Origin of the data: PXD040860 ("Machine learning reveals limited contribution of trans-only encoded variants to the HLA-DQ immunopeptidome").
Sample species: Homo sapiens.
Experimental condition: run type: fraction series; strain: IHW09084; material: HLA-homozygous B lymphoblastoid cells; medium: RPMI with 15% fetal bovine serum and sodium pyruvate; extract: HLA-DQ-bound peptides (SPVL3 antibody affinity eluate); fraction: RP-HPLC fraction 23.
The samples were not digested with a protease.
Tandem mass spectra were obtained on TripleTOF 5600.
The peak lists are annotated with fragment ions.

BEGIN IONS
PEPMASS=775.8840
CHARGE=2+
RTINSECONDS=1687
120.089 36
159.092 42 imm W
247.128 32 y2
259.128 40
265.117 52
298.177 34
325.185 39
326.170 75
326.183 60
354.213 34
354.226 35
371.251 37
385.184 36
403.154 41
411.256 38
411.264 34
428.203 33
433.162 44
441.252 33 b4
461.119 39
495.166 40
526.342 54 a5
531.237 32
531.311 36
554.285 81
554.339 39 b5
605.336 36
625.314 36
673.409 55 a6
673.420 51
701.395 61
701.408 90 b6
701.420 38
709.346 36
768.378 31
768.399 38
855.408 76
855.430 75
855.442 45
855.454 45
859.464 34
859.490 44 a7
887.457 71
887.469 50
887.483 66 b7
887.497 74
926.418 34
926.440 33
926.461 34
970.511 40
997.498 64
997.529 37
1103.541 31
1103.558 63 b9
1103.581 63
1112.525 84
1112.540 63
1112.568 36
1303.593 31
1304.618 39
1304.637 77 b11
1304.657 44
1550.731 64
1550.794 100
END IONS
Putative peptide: LGRNIFWTDSNLD - firm, 99%
Modifications: none; Formula: C69H103N19O22; Monoisotopic mass: 1549.7525 Da; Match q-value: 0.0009; Source protein: Nidogen-1 (NID1, P14543); Location: 1031-1043; Taxon: Homo sapiens; Observed mass: 1549.753 Da